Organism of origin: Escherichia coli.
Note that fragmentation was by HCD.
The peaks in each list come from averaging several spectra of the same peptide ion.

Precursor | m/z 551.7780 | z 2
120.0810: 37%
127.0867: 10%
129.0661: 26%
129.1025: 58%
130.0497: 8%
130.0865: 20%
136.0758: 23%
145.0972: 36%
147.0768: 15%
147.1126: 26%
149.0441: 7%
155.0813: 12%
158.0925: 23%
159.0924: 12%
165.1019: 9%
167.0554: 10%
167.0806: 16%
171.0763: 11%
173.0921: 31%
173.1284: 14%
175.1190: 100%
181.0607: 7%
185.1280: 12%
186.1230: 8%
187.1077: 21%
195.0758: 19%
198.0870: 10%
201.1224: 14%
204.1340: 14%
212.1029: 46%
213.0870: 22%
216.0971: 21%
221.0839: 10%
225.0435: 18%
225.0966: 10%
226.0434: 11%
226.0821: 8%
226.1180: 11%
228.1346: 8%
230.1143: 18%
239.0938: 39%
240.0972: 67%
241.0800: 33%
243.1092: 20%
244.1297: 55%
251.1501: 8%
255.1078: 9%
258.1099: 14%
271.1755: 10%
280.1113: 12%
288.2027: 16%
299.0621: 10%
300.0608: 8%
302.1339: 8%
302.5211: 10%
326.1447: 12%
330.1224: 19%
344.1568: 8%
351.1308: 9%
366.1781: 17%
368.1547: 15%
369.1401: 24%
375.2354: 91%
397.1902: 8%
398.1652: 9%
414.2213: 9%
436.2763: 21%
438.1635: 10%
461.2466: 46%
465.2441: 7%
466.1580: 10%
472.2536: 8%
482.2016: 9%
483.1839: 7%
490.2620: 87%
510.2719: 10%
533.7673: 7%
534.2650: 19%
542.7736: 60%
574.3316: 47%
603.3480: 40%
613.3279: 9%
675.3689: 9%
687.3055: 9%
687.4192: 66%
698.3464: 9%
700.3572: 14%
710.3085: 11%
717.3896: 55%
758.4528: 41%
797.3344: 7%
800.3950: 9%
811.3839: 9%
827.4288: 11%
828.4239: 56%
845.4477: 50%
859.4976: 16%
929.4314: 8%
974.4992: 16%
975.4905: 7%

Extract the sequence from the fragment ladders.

The precursor ion (m/z 551.7780, charge 2+) has a neutral mass of 1101.541 Da.

y ions in order from the C-terminus, measured from water plus a proton (19.018):
y1 175.1190: +156.1012 = R
y2 288.2027: +113.0837 = L/I
y3 375.2354: +87.0327 = S
y4 490.2620: +115.0266 = D
y5 603.3480: +113.0860 = L/I
y6 717.3896: +114.0416 = N
y7 845.4477: +128.0581 = Q
y8 974.4992: +129.0515 = E
Last y ion to whole peptide (MH+): 128.05 = Q

Result: QEQNIDSLR, 1101.541 Da (calculated). The masses do not tell L from I, so that choice is not read from the ladders.

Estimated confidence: very strong
Peak annotations:
y1+: 175.1190
y2+: 288.2027
y3+: 375.2354
y4+: 490.2620
y5+: 603.3480
y6+: 717.3896
y7+: 845.4477
y8+: 974.4992
b2+: 258.1099
y1-NH3+: 158.0925
y2-NH3+: 271.1755
y4-H2O+: 472.2536
y6-NH3+: 700.3572
y7-NH3+: 828.4239
y7-H2O++: 414.2213
b2-H2O+: 240.0972
b2-NH3+: 241.0800
b3-H2O+: 368.1547
b3-NH3+: 369.1401
b4-H2O+: 482.2016
b4-NH3+: 483.1839
b6-H2O+: 710.3085
a2+: 230.1143
precursor-H2O++: 542.7736
y8+ M+1: 975.4905